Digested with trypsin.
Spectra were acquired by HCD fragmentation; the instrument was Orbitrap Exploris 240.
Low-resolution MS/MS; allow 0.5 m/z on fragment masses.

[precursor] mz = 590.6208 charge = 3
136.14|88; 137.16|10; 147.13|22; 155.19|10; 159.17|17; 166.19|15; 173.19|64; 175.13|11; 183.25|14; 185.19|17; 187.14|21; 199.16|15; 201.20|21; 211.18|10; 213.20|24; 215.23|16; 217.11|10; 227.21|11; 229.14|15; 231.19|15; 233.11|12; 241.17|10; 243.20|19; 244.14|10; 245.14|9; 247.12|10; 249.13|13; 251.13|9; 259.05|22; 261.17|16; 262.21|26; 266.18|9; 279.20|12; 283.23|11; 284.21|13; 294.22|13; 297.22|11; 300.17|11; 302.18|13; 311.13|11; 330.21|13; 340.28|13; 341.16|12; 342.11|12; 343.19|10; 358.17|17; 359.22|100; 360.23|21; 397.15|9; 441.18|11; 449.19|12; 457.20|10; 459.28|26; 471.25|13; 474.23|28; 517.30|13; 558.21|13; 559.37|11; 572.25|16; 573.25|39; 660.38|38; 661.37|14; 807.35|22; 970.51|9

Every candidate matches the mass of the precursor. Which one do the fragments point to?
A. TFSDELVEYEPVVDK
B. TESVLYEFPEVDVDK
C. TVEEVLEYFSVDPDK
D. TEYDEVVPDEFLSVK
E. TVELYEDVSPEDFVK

Option C. Matches among the b and y ions: 6 for A, 3 for B, 12 for C, 4 for D and 3 for E.

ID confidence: 0.99
Marked peaks: 136.14 [Y immonium], 147.13 [y1], 173.19 [a2], 201.20 [b2], 262.21 [y2], 302.18 [a3], 330.21 [b3], 359.22 [y3], 360.23 [y3+i], 441.18 [b4-H2O], 457.20 [y4-NH3], 459.28 [b4], 474.23 [y4], 558.21 [b5], 573.25 [y5], 660.38 [y6], 661.37 [y6+i], 807.35 [y7], 970.51 [y8]